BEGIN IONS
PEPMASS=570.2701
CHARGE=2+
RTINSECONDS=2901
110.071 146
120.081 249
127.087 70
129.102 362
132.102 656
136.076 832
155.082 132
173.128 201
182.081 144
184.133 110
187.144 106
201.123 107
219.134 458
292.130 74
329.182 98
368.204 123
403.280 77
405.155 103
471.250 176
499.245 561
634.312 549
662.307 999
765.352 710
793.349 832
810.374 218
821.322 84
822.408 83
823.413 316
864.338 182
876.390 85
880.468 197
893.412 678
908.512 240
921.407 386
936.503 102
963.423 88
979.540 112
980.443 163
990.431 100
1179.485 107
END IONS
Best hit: RPNMYMQSL, high, 99%
Elemental formula: C48H78N14O14S2
Calculated monoisotopic mass: 1138.5263 Da
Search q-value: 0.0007
Protein: Zinc finger protein 609 (ZNF609, O15014)
Location: 964-972
Protein's organism: Homo sapiens
Fragment ions: 132.102 = y1, 219.134 = y2, 368.204 = b3, 499.245 = b4, 662.307 = b5, 793.349 = b6, 921.407 = b7, 201.123 = y2-18, 329.182 = y3-18, 990.431 = b8-18, 471.250 = a4, 634.312 = a5, 765.352 = a6, 893.412 = a7, 136.076 = immonium Y

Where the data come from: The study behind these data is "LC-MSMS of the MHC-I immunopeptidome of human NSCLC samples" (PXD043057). The sample comes from Homo sapiens. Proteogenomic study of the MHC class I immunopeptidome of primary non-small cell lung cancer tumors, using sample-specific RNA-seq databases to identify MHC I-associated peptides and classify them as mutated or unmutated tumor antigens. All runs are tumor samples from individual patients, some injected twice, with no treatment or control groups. Experimental condition: material: lung tumor tissue; clinical group: non-small cell lung carcinoma; extract: MHC class I immunoprecipitation (W6/32), eluted peptides. Note that the peptides were measured with no protease digestion. The data come from orbitrap.